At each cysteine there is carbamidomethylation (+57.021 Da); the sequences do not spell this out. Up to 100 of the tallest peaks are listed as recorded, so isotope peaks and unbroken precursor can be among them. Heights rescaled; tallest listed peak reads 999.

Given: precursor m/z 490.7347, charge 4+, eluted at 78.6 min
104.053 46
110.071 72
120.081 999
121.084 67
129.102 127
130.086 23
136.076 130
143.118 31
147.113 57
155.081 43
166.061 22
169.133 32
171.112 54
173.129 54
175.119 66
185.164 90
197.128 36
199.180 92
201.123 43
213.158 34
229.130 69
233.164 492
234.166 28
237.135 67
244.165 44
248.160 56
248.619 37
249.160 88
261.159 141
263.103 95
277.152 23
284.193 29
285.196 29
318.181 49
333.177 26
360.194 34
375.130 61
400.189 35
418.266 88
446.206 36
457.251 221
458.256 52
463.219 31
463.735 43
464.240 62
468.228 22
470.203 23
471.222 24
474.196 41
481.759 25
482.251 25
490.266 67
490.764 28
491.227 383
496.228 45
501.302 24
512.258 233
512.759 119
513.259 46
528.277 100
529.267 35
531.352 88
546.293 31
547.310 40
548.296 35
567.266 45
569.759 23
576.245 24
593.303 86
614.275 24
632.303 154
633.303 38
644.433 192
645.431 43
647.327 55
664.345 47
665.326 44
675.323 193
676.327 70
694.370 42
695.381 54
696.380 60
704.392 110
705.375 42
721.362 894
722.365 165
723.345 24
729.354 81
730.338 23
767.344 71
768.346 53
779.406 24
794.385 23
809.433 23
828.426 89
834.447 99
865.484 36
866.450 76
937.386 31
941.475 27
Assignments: 110.071: immonium H, 120.081: immonium F, 121.084: immonium F isotope, 136.076: immonium Y, 175.119: y1, 229.130: y5^2, 237.135: b2, 333.177: y7^2, 360.194: y4, 457.251: y5, 458.256: y5 isotope, 463.735: y10^2, 496.228: internal PGFGH, 512.258: y11^2, 512.759: y11^2 isotope, 513.259: y11^2 2nd isotope, 567.266: internal PGFGHA, 647.327: a6, 675.323: b6, 676.327: b6 isotope
Best hit: VHYAGFFDPGFGHAPAGGR
Reliability: strong
Modifications: none | Formula: C92H122N26O23 | Share of listed intensity explained: 31% | Backbone bonds with an ion: 8 of 18 | Measured neutral mass: 1958.910 Da | Order not shown by the fragments: V1-H2, Y3-F6, F7-D8, G10-G12, H13-A14, A16-G18
Another precursor seems to contribute: KPAYGDPVLLGITK, charge 3, m/z 491.29; its peaks: 147.113: y1, 248.160: y2, 418.266: y4, 531.352: y5, 632.303: b6, 644.433: y6, 729.354: b7, 828.426: b8

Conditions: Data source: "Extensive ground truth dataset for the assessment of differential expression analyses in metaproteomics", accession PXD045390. The proteins were cleaved with trypsin. Spectra were acquired by HCD fragmentation; the instrument was Orbitrap Exploris 480.